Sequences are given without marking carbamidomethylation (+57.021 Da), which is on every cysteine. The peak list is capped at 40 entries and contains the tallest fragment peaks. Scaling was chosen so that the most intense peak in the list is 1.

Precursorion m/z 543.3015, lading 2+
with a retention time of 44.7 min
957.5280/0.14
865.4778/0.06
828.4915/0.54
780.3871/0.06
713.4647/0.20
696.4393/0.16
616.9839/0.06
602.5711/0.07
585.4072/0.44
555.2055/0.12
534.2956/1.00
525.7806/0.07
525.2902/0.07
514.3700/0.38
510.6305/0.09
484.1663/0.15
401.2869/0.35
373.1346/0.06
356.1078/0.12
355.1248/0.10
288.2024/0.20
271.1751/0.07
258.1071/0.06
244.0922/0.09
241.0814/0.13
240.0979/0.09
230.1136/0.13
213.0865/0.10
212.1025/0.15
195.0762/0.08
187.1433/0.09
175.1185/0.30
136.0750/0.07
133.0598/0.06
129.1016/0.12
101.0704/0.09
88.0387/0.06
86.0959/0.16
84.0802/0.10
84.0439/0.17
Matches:
#1 QEDQALLLR (confidence 99%)
Calculated monoisotopic mass: 1084.5877 Da
Intensity explained: 82%
Organism: Toxoplasma gondii
Measured neutral mass: 1084.588 Da
Residues the ladder does not order: none
Fragment matches: 84.0439 is imm(E-H2O) | 86.0959 is imm(L/I) | 88.0387 is imm(D) | 101.0704 is a1 | 175.1185 is y1 | 230.1136 is a2 | 240.0979 is b2-H2O | 241.0814 is b2-NH3 | 244.0922 is int. DQ | 258.1071 is b2 | 271.1751 is y2-NH3 | 288.2024 is y2 | 355.1248 is b3-H2O | 356.1078 is b3-NH3 | 373.1346 is b3 | 401.2869 is y3 | 484.1663 is b4-NH3 | 514.3700 is y4 | 534.2956 is precursor-H2O^2 | 555.2055 is b5-NH3 | 585.4072 is y5 | 696.4393 is y6-NH3 | 713.4647 is y6 | 780.3871 is b7-H2O | 828.4915 is y7 | 957.5280 is y8

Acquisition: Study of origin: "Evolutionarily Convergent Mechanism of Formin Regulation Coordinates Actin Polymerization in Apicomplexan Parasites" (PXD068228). This sample is of Toxoplasma gondii ME49 origin. Cleavage enzyme: trypsin. Instrument for these spectra: Orbitrap Eclipse.